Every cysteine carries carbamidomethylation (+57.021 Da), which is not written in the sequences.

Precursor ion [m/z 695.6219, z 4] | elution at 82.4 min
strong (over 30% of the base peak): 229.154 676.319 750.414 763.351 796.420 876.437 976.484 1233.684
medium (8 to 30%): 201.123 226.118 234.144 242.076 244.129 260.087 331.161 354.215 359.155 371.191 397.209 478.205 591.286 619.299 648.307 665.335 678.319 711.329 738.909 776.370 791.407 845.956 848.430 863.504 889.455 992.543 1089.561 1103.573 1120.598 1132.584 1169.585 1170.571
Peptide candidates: {"SLPHDQLGQLVDSGVIQEIPQKYSK": 0.99}
Mods: none
Elemental formula: C123H199N33O40
Calculated monoisotopic mass: 2778.4552 Da
Share of listed intensity explained: 61%
Measured neutral mass: 2778.458 Da
Peak identities: y2 234.144, y3 397.209, y6 750.414, y7 863.504, y8 992.543, y9 1120.598, y10 1233.684, y13^2+ 738.909, y14^2+ 796.420, y15^2+ 845.956, b2 201.123, b6 678.319, b7 791.407, b8 848.430, b9 976.484, b10 1089.561, y9-NH3 1103.573, internal PQ 226.118, internal DSG-H2O 242.076, internal SGV 244.129, internal DSG 260.087, internal PQK 354.215, internal VDSG 359.155, internal IQE 371.191, internal PHDQ 478.205, internal PHDQL 591.286, internal PHDQLG 648.307

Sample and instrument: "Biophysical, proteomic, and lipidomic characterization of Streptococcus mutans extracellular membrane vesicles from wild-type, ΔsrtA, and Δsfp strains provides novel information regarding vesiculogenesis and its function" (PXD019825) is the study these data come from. The sample was obtained from Streptococcus mutans serotype C. Conditions of this sample: material: cytoplasmic membrane; medium: Terleckyj defined medium; genotype: wild type. The digesting enzyme was trypsin. What were the spectra measured on? Q Exactive HF.